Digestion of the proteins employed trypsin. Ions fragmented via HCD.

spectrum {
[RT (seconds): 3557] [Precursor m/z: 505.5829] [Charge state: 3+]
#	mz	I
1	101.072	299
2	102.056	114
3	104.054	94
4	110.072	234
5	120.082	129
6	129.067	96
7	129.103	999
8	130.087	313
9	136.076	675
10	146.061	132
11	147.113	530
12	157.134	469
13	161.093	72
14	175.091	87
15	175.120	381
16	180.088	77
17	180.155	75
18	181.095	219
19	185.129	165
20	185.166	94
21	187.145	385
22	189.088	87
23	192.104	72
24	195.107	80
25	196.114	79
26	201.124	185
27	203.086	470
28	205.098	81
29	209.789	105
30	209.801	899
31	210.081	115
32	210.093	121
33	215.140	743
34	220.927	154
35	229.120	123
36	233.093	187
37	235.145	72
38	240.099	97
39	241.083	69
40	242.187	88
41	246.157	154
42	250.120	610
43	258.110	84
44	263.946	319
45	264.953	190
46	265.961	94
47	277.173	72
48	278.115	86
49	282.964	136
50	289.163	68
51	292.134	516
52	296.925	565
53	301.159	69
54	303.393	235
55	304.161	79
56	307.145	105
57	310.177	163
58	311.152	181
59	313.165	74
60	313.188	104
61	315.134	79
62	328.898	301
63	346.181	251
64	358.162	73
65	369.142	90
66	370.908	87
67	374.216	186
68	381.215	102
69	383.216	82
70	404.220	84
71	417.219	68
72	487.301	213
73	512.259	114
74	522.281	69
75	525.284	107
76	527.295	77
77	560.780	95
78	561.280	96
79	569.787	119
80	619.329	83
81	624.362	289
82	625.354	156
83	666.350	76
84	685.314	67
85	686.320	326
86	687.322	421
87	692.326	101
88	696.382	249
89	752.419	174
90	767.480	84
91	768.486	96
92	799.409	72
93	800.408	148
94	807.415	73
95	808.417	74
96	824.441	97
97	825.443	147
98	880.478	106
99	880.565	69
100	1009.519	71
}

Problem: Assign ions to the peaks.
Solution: y1 175.120; y2 246.157; y3 374.216; y4 487.301; y5 624.362; y6 752.419; y7 880.478; y8 1009.519; y9++ 569.787; b2 278.115; y9-H2O++ 560.780; a2 250.120; immonium Q 101.072; immonium E 102.056; immonium H 110.072; immonium Y 136.076; y9-H2O++ M+1 561.280

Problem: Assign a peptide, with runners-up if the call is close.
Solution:
- NYVEEQQHLQAR: 0.90

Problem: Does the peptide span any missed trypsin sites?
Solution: Count: 0.

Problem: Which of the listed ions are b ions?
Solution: b2.

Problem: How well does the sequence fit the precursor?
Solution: Expected m/z 505.5831; deviation -0.3 ppm.

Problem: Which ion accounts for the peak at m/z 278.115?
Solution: The peak at m/z 278.115 belongs to b2, i.e. the first 2 residues (NY), charge 1+.